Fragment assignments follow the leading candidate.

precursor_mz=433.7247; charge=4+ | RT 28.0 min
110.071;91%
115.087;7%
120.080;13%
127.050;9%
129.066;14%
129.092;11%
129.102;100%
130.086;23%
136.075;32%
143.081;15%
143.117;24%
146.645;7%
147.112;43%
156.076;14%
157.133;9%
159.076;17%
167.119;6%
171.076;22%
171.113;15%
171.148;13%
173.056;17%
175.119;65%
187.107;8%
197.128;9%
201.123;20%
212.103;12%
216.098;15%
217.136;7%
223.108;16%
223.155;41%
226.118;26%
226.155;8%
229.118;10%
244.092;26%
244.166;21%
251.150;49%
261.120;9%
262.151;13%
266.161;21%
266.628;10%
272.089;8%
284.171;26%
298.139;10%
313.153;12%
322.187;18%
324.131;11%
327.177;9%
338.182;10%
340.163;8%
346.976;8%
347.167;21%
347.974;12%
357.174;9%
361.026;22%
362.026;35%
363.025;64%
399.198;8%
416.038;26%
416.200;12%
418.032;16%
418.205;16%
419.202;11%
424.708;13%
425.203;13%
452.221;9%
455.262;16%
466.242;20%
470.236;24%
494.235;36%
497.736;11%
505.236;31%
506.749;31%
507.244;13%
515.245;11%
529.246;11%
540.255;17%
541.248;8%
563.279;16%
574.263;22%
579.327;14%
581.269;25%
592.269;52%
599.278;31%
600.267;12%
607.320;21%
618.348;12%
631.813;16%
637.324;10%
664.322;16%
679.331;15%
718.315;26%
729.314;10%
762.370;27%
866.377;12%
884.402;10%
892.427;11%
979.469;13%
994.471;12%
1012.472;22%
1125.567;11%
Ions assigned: 147.112 is y1 +K | 284.171 is y2 +H | 470.236 is y4 +GE | 599.278 is y5 +E | 1012.472 is y10 | 506.749 is y10(2+) | 1125.567 is y11 +I | 563.279 is y11(2+) | 631.813 is y12(2+) +H | 171.113 is b2 +IG | 357.174 is b4 +DA | 607.320 is b6 +LH | 129.102 is y1-H2O | 130.086 is y1-NH3 | 266.161 is y2-H2O | 452.221 is y4-H2O | 581.269 is y5-H2O | 994.471 is y10-H2O | 497.736 is y10-H2O(2+) | 143.117 is a2 | 579.327 is a6 | 244.092 is internal GDA | 322.187 is internal ALH | 324.131 is internal GEH | 110.071 is imm. H
Best hit: IGDALHIGGGNKEGEHK
Confidence: 99%
Formula: C73H118N24O25
Calculated mass: 1730.8700 Da
Precursor error: -0.2 ppm
From protein: Dehydrin HIRD11 (HIRD11, Q9SLJ2)
Order not fixed by the main ion series: I1-G2, D3-A4, G8-K12, G14-E15

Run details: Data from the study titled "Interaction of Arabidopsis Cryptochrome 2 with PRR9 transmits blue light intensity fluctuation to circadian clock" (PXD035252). Sample organism: Arabidopsis thaliana. Experimental condition: genotype: PRR9:PRR9-GFP transgenic; material: seedlings; treatment: blue light 40 µmol m-2 s-1; time: 5 h blue light from ZT0 (ZT5); medium: MS medium with 3% sucrose; extract: GFP-Trap immunoprecipitation of PRR9-GFP, on-bead trypsin digest. Proteins were cut into peptides with trypsin. Fragment spectra were generated by HCD and measured on Orbitrap Fusion Lumos.